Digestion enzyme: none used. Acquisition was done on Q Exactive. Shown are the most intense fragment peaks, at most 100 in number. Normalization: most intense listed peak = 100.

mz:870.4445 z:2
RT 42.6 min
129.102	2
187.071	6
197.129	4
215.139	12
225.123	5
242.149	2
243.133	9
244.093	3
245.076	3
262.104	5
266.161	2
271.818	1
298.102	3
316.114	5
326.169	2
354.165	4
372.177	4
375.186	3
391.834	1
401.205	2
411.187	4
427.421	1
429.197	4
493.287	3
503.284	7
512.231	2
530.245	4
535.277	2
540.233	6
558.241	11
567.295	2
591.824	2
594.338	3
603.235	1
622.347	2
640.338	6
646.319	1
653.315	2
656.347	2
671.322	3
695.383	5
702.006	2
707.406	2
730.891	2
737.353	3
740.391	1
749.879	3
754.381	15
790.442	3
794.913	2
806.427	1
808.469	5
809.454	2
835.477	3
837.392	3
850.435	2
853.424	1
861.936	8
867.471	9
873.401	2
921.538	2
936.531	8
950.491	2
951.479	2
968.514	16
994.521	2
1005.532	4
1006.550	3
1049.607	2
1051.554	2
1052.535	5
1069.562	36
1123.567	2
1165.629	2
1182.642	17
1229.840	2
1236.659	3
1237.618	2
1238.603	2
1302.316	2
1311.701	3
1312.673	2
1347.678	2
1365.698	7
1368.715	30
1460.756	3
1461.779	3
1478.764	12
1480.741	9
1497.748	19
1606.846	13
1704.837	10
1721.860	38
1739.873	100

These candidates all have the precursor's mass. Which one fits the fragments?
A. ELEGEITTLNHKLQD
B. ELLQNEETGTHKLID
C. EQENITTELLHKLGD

Answer: A (ELEGEITTLNHKLQD). b and y ions matched: 24 for A, 3 for B and 1 for C.

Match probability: 0.99
Interpreted peaks:
| m/z | ion |
|---|---|
| 187.071 | internal-EG |
| 215.139 | a2+ |
| 225.123 | b2-H2O+ |
| 242.149 | internal-LQ |
| 243.133 | b2+ |
| 244.093 | y2-H2O+ |
| 245.076 | y2-NH3+ |
| 262.104 | y2+ |
| 266.161 | internal-HK |
| 298.102 | internal-EGE-H2O |
| 316.114 | internal-EGE |
| 354.165 | b3-H2O+ |
| 372.177 | b3+ |
| 375.186 | y3+ |
| 401.205 | a4+ |
| 411.187 | b4-H2O+ |
| 429.197 | b4+ |
| 493.287 | internal-LNHK |
| 503.284 | y4+ |
| 530.245 | a5+ |
| 535.277 | y9++ |
| 540.233 | b5-H2O+ |
| 558.241 | b5+ |
| 591.824 | y10++ |
| 640.338 | y5+ |
| 653.315 | b6-H2O+ |
| 656.347 | y11++ |
| 671.322 | b6+ |
| 730.891 | b13-H2O++ |
| 737.353 | y6-NH3+ |
| 754.381 | y6+ |
| 794.913 | b14-H2O++ |
| 850.435 | y7-NH3+ |
| 861.936 | p-NH3++ |
| 867.471 | y7+ |
| 950.491 | y8-H2O+ |
| 951.479 | y8-NH3+ |
| 968.514 | y8+ |
| 1051.554 | y9-H2O+ |
| 1052.535 | y9-NH3+ |
| 1069.562 | y9+ |
| 1165.629 | y10-NH3+ |
| 1182.642 | y10+ |
| 1237.618 | b11+ |
| 1311.701 | y11+ |
| 1347.678 | b12-H2O+ |
| 1365.698 | b12+ |
| 1368.715 | y12+ |
| 1460.756 | b13-H2O+ |
| 1461.779 | b13-NH3+ |
| 1478.764 | b13+ |
| 1480.741 | y13-NH3+ |
| 1497.748 | y13+ |
| 1606.846 | b14+ |
| 1739.873 | p+ |